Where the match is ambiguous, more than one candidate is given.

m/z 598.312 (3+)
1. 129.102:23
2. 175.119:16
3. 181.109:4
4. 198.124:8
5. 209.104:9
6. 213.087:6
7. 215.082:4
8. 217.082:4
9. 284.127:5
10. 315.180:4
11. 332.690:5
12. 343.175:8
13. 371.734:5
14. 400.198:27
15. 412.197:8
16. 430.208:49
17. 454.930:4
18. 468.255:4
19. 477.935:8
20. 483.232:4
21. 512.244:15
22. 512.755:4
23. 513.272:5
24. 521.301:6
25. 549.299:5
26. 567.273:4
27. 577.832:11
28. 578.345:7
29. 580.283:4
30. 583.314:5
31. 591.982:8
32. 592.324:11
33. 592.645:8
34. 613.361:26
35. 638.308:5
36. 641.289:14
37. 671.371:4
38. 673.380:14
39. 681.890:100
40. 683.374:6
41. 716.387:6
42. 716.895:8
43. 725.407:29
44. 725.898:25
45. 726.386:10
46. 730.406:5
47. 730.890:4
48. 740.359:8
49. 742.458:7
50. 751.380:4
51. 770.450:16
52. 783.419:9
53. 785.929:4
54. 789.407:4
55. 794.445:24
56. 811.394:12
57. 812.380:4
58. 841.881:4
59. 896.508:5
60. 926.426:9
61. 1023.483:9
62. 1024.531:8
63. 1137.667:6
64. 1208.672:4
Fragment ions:
217.08  b2
512.24  y4
583.31  b5-NH3
592.65  parent-NH3³⁺
641.29  y5
671.37  b6
730.89  y13-NH3²⁺
740.36  y6
742.46  a7
770.45  b7
811.39  y7
926.43  y8
1023.48  y9
Peptide call: SEVRKAVPDAVESRYS
Match confidence: 0.99
Modified residues: none | Monoisotopic mass: 1791.9115 Da | Matched intensity: 17% | Backbone bonds with an ion: 8 of 15 | Protein: Platelet endothelial cell adhesion molecule (PECAM1, P16284) | Organism: Homo sapiens | Residues whose order the peaks leave open: S1-E2, V3-A6, S13-S16

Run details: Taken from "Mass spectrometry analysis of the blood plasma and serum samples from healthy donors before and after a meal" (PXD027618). The specimen is from Homo sapiens. Healthy donors gave serum before a meal and 3, 5, 7 and 9 h after a meal to follow how microbiota-derived (non-human) peptides in the bloodstream change over time after food intake. Serum peptidomes were searched against a combined human and human-microbiota protein database. The sample: material: blood serum; clinical group: healthy; extract: endogenous peptides (below 10 kDa ultrafiltrate, C18 desalted). Take into account that no protease digestion was applied to these peptides. Spectra were acquired on Q Exactive HF.